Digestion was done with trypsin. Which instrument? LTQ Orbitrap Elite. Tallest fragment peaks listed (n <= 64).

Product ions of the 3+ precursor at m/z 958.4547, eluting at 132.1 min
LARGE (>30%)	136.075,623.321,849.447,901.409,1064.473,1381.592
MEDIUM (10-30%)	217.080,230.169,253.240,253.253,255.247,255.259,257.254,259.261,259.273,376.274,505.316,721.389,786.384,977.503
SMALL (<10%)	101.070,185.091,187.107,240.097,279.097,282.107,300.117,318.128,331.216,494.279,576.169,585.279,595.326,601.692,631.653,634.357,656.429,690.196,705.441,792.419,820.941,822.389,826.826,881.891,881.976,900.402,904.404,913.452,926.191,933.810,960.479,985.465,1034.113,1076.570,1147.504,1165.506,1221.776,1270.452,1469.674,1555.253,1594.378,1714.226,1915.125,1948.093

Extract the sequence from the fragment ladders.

The precursor sits at m/z 958.4547 with charge 3+, so the neutral mass is 2872.342 Da.

y fragments, read from the C-terminus, starting with one water and one proton (19.018):
y1 376.274: +357.256 = K(+229.16)
y2 505.316: +129.042 = E
y3 634.357: +129.041 = E
y4 721.389: +87.032 = S
y5 792.419: +71.030 = A
y6 849.447: +57.028 = G
y7 977.503: +128.056 = Q
y8 1076.570: +99.067 = V
How far from the last y ion to MH+? 1796.78 = a gap, left open

Starting from a proton (1.007), the b series reads from the N-terminus:
b1 331.216: +330.209 = T with the terminal +229.16
b2 494.279: +163.063 = Y
b3 623.321: +129.042 = E
b4 786.384: +163.063 = Y
b5 901.409: +115.025 = D
b6 1064.473: +163.064 = Y
b? 1381.592: +317.119 = possibly M + W (order not shown)

b 1381.592 plus y 1076.570 differs from the neutral mass plus two protons by 416.19 = a gap, left open

So far the sequence reads [TMT6plex]-TYEYDY(317.119 Da)(416.19 Da)VQGASEEK[TMT6plex], with masses in place of the unread parts.

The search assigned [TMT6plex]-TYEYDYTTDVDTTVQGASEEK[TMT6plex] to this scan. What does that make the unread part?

317.119 = TTD (calculated 317.122)
416.19 = VDTT (calculated 416.191)
Calculated mass 2872.354 Da; observed 2872.342 Da.

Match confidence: 0.99
Peak identities: 901.409 is b5, 136.075 is imm. Y, 623.321 is b3, 1381.592 is b9, 1064.473 is b6, 849.447 is y6, 230.169 is whole tag, 376.274 is y1, 977.503 is y7, 505.316 is y2, 721.389 is y4, 786.384 is b4, 217.080 is internal TD, 1147.504 is b7-H2O, 634.357 is y3, 331.216 is b1, 1076.570 is y8, 494.279 is b2, 300.117 is internal TTD-H2O, 960.479 is y7-NH3, 792.419 is y5, 101.070 is imm. Q, 595.326 is a3, 318.128 is internal TTD, 279.097 is internal YD